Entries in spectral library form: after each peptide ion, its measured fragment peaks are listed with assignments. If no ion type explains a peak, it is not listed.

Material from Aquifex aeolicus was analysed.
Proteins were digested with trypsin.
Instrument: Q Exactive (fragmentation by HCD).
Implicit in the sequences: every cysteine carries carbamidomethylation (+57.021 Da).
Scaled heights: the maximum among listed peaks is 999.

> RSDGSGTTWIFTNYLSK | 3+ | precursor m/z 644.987
159.092 999 imm W
234.145 161 y2
347.228 104 y3
359.167 85 b3
372.667 138 b8-H2O^2+
379.161 83 internal TNY
465.706 130 b9-H2O^2+
510.293 89 y4
526.229 91 internal FTNY
560.242 91 b6
624.334 162 y5
643.279 114 b7-H2O
661.289 179 b7
725.382 424 y6
734.340 136 a8
744.325 398 b8-H2O
762.336 733 b8
854.437 83 y7-H2O
872.450 978 y7
920.419 207 a9
948.415 633 b9
985.534 339 y8
1033.505 90 a10
1061.500 162 b10
1171.612 77 y9
P(correct): 0.99

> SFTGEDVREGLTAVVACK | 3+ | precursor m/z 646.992
207.113 999 a2
235.108 267 b2
289.133 27 y2-H2O
307.143 186 y2
336.156 55 b3
378.180 186 y3
477.249 138 y4
576.318 85 y5
640.989 56 precursor-H2O^3+
651.863 203 y12^2+
673.322 30 b13-H2O^2+
709.374 72 y13^2+
748.407 67 y7
773.898 46 y14^2+
802.409 332 y15^2+
843.928 48 y16-H2O^2+
844.419 48 y16-NH3^2+
852.932 631 y16^2+
P(correct): 0.99

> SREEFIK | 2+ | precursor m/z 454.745
227.113 29 b2-NH3
244.141 19 b2
260.197 79 y2
325.153 15 b5^2+
345.188 15 a3
373.181 22 b3
402.717 12 y6-NH3^2+
407.266 35 y3
446.233 19 precursor-NH3^2+
474.229 37 a4
485.201 28 b4-NH3
502.226 433 b4
536.307 13 y4
621.299 138 a5
632.266 16 b5-NH3
649.294 999 b5
665.350 36 y5
734.383 459 a6
762.378 460 b6
P(correct): 0.98